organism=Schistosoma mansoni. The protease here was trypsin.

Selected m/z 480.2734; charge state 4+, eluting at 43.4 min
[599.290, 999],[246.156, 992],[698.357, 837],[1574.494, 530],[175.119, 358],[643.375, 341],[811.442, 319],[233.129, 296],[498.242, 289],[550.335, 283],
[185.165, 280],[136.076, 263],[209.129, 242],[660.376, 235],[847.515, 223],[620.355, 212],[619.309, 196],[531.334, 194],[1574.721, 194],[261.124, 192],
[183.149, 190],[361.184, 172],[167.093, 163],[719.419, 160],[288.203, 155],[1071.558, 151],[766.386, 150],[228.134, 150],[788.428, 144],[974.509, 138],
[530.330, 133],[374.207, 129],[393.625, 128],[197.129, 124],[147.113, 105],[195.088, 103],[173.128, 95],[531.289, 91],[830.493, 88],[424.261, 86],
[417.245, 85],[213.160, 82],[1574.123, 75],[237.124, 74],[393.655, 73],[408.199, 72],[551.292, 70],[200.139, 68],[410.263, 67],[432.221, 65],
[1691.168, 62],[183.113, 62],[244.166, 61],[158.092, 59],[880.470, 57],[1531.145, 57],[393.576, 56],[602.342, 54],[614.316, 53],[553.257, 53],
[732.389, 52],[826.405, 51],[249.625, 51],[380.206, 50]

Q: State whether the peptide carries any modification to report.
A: No, none to report.

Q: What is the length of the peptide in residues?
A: It contains 18 residues.

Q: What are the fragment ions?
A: 599.29 y5, 246.16 y2, 698.36 y6, 175.12 y1, 811.44 y7, 233.13 internal PY-CO, 498.24 y4, 185.17 internal VL-CO, 136.08 Y immonium, 847.52 b9, 261.12 internal PY, 361.18 y3, 167.09 internal GH-CO, 1071.56 y9, 974.51 y8, 374.21 internal PYI, 197.13 internal VP, 195.09 internal GH, 830.49 b9-NH3, 424.26 b9++, 213.16 internal VL, 158.09 y1-NH3, 602.34 b12-NH3++, 249.63 y4++

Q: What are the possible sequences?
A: KVLVGHGGVPYIVTHDAR (99%)

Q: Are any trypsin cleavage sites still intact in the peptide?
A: Uncut after K1; total 1.